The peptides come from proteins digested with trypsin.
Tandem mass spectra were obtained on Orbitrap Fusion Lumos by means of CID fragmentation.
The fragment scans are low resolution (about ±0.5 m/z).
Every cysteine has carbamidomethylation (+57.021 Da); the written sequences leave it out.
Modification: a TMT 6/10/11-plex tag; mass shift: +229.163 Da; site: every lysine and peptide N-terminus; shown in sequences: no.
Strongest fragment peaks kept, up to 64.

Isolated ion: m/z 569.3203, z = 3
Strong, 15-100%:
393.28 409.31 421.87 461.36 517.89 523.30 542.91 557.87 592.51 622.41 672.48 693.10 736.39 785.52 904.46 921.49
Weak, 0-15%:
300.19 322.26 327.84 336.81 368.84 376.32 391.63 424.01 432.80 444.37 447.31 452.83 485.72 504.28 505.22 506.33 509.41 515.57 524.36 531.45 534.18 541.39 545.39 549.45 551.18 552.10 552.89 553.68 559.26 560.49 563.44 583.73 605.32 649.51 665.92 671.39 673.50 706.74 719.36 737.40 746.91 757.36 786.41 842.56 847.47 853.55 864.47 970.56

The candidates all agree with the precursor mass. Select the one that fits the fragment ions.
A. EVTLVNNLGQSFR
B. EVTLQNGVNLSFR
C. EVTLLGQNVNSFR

The answer is C.

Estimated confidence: 99%
What each peak is: [(322.26, "y2+ +FR"), (409.31, "y3+ +S"), (523.30, "y4+ +N"), (622.41, "y5+ +V"), (736.39, "y6+ +N"), (368.84, "y6++"), (864.47, "y7+ +Q"), (432.80, "y7++"), (921.49, "y8+ +G"), (461.36, "y8++"), (517.89, "y9++ +L"), (672.48, "b4+"), (785.52, "b5+ +L"), (393.28, "b5++"), (842.56, "b6+ +G"), (421.87, "b6++"), (970.56, "b7+ +Q"), (485.72, "b7++"), (542.91, "b8++ +N"), (592.51, "b9++ +V"), (693.10, "b11++ +NS"), (605.32, "y5-NH3+"), (904.46, "y8-NH3+"), (541.39, "b3-H2O+"), (531.45, "a3+"), (524.36, "y4+ 13C"), (673.50, "b4+ 13C"), (737.40, "y6+ 13C"), (786.41, "b5+ 13C")]